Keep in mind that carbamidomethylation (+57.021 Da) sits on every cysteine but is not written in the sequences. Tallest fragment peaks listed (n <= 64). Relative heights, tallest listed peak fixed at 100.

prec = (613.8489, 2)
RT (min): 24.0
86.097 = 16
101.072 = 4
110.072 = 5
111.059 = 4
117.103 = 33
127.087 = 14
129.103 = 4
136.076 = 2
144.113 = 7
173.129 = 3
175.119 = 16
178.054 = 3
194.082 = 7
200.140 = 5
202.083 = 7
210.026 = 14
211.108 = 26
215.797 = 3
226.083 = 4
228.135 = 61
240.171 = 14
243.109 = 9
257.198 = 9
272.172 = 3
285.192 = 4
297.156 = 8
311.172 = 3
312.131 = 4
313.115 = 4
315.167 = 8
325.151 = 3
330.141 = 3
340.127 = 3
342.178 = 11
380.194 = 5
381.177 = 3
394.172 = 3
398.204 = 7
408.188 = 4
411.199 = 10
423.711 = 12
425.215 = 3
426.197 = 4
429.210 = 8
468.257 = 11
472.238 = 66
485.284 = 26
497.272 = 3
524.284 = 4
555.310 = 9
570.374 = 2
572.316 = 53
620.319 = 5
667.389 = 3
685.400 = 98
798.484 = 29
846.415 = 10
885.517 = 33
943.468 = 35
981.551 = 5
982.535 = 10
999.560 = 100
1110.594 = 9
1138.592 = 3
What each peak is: 999.560 y9, 685.400 y6, 228.135 b2, 572.316 y5, 885.517 y8, 798.484 y7, 485.284 y4, 211.108 b2-17, 86.097 imm(L/I), 175.119 y1, 468.257 y4-17, 342.178 b3, 982.535 y9-17, 411.199 b4-18, 555.310 y10-18(2+), 1110.594 y10-17, 243.109 internal-QN, 429.210 b4, 315.167 internal-NSI, 297.156 internal-NSI-18, 398.204 internal-SPNV, 202.083 internal-NS, 200.140 a2, 981.551 y9-18, 524.284 b5-18, 312.131 internal-QNS-18, 101.072 imm(Q), 311.172 internal-PNV, 330.141 internal-QNS, 325.151 b3-17, 667.389 y6-18
Top candidate: VQNSILSPNVR
Est. probability: 99%
Mods: none; Chemical formula: C52H91N17O17; Backbone bonds with an ion: 7 of 10; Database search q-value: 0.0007; Protein: Glucose-1-phosphate adenylyltransferase (glgC, A0A0S4KXV4); Residues: 327-337; Organism: Candidatus Nitrospira; Neutral mass: 1225.683 Da

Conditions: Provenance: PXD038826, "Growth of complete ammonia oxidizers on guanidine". The sample was obtained from Candidatus Nitrospira inopinata. Proteolytic enzyme: trypsin. Instrument used: Q Exactive HF. Fragmentation used: HCD.